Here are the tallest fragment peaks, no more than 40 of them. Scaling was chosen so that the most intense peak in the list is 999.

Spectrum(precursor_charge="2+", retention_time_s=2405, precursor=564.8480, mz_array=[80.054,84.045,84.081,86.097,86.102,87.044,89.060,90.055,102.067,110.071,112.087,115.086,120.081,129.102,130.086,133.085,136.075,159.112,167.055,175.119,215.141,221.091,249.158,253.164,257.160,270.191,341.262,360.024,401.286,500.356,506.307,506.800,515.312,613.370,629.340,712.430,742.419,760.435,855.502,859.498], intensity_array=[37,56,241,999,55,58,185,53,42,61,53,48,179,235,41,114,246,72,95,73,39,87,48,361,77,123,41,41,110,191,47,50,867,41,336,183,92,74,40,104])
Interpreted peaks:
500.356 y4+
712.430 y6+
859.498 y7+
270.191 b2+
629.340 b5+
742.419 b6+
855.502 b7+
506.307 b8++
257.160 y2-NH3+
253.164 b2-NH3+
86.097 immonium L/I
112.087 immonium R-NH3
120.081 immonium F
Proposed peptide: IRFPDILRV
Probability correct: 0.99
PTMs: none; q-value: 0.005; Species: Homo sapiens; Residues the ladder does not order: I1-R2, P4-D5

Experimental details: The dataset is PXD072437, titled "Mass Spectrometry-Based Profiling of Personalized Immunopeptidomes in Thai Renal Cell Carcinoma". Sample species: Homo sapiens. Experimental condition: material: kidney tumour tissue; clinical group: renal cell carcinoma; extract: HLA class I immunopeptides (W6/32 immunoprecipitation); fraction: 8. Keep in mind that nobody digested this sample with a protease before measuring it. Instrument | Q Exactive HF.